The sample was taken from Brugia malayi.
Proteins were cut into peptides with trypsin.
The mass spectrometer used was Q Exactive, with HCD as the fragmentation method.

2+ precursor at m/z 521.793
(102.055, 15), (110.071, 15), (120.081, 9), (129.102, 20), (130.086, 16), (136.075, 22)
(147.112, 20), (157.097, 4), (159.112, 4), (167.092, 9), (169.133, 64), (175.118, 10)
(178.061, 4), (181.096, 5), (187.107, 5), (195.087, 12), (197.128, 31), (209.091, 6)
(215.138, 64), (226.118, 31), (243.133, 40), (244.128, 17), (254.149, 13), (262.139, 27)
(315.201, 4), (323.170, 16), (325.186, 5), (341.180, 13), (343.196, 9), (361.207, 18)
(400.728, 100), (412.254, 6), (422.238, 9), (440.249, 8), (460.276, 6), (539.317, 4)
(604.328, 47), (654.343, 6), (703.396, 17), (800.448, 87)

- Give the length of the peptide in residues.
  10 residues.

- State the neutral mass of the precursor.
  Neutral mass: 1041.571 Da; formula: (m/z − 1.00728) × 2.

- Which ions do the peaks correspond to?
  - 147.112: y(1)+
- 262.139: y(2)+
- 361.207: y(3)+
- 460.276: y(4)+
- 604.328: y(6)+
- 703.396: y(7)+
- 800.448: y(8)+
- 400.728: y(8)++
- 243.133: b(2)+
- 129.102: y(1)-H2O+
- 130.086: y(1)-NH3+
- 244.128: y(2)-H2O+
- 343.196: y(3)-H2O+
- 215.138: a(2)+
- 157.097: int VG
- 159.112: int SV-CO
- 169.133: int PV-CO
- 187.107: int SV
- 197.128: int PV
- 254.149: int PVG
- 341.180: int PVGS
- 440.249: int PVGSV
- 539.317: int PVGSVV
- 102.055: immonium E

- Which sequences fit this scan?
  #1 IEPVGSVVDK | 99%

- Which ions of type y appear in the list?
  y1, y2, y3, y4, y6, y7 and y8.

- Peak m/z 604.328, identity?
  For m/z 604.328, the assignment is y(6)+: the last 6 residues (GSVVDK), charge 1+.

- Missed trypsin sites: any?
  No, none.